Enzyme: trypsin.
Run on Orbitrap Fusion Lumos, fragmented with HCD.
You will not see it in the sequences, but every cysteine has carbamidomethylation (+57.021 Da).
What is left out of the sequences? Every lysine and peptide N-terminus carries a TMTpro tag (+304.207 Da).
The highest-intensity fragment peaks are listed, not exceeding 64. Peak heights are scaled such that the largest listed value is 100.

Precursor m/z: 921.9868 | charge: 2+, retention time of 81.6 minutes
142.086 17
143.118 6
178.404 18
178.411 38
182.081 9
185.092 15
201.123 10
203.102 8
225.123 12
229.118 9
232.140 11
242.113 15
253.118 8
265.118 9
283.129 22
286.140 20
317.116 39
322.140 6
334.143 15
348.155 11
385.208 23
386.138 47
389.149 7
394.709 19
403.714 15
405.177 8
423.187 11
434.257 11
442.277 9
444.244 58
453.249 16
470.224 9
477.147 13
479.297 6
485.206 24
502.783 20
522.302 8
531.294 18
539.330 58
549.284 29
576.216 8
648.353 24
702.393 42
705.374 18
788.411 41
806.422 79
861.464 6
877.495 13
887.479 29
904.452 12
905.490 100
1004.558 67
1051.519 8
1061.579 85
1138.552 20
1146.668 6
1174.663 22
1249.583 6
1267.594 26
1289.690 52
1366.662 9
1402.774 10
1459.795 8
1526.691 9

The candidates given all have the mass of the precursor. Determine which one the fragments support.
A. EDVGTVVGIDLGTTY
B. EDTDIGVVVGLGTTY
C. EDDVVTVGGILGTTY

Answer: A

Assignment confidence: 0.99
Interpreted peaks: y1+ 182.081; y2+ 283.129; b1+ 434.257; b2+ 549.284; b3+ 648.353; b4+ 705.374; b5+ 806.422; b6+ 905.490; b7+ 1004.558; b8+ 1061.579; b9+ 1174.663; b10+ 1289.690; b11+ 1402.774; b12+ 1459.795; y2-H2O+ 265.118; y4-H2O+ 423.187; b5-H2O+ 788.411; b6-H2O+ 887.479; a6+ 877.495; a9+ 1146.668; internal TT-H2O 185.092; internal TV 201.123; internal TT 203.102; internal ID 229.118; internal GID 286.140; internal VGID 385.208